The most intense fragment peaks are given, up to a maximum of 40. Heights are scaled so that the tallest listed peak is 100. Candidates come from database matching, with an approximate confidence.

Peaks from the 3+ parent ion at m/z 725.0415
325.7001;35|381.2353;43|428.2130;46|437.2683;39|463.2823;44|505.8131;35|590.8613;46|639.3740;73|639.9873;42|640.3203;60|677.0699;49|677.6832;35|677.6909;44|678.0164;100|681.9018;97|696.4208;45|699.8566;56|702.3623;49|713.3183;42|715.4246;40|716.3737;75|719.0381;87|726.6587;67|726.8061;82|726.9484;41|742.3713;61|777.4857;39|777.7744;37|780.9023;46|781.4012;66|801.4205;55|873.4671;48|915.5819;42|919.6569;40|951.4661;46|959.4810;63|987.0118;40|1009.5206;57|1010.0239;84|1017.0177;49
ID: AALGDGKEPEGIFSRVVQYH 90%
Mods: none; Molecular formula: C97H149N27O30; Precursor error: +2.9 ppm; Matched intensity: 36%; Source protein: Large ribosomal subunit protein bL20m (Mrpl20, Q9CQL4); Observed mass: 2172.103 Da
Peak labels: 428.21 b5, 639.99 y17^3+, 640.32 y17^3+ M+1, 677.68 y18^3+, 716.37 y12^2+, 719.04 precursor-18^3+, 742.37 b8, 780.90 y13^2+, 781.40 y13^2+ M+1, 873.47 y15^2+, 959.48 y17^2+, 1009.52 b19^2+, 1010.02 b19^2+ M+1

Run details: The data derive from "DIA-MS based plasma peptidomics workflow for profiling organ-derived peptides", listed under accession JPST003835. Organism: Mus musculus. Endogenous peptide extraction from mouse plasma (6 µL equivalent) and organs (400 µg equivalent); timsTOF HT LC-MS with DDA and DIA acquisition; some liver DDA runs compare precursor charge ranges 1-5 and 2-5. Recorded for this sample: material: liver; extract: endogenous peptide extract. No protease was used to prepare these peptides. The experiment used timsTOF HT as its mass spectrometer.